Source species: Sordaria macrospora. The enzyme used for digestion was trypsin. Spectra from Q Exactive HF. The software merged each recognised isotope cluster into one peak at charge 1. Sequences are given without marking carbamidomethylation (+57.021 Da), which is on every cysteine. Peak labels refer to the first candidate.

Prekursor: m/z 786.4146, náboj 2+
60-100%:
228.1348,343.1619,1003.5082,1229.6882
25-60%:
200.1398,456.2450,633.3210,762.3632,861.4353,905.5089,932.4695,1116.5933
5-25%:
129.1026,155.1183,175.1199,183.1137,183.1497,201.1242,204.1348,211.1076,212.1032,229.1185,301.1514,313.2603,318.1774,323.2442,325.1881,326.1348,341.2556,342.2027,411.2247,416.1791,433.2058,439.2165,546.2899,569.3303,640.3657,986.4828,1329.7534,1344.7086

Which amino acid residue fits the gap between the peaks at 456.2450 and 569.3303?
Spacing 113.0853 -> leucine or isoleucine (L/I), residue mass 113.0841.

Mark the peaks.
204.1348	y2
318.1774	y3
433.2058	y4
546.2899	y5
633.3210	y6
762.3632	y7
861.4353	y8
932.4695	y9
1003.5082	y10
1116.5933	y11
1344.7086	y13
228.1348	b2
343.1619	b3
456.2450	b4
569.3303	b5
640.3657	b6
129.1026	y1-H2O
301.1514	y3-NH3
416.1791	y4-NH3
986.4828	y10-NH3
211.1076	b2-NH3
326.1348	b3-NH3
439.2165	b4-NH3
200.1398	a2
183.1137	int. SL-H2O
201.1242	int. SL
229.1185	int. LD
342.2027	int. LDL

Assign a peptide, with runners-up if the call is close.
NLDLLAAVESLDNGK (prob. 99%)

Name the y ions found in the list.
y2, y3, y4, y5, y6, y7, y8, y9, y10, y11 and y13.

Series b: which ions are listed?
b2, b3, b4, b5 and b6.

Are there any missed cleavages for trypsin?
None were missed.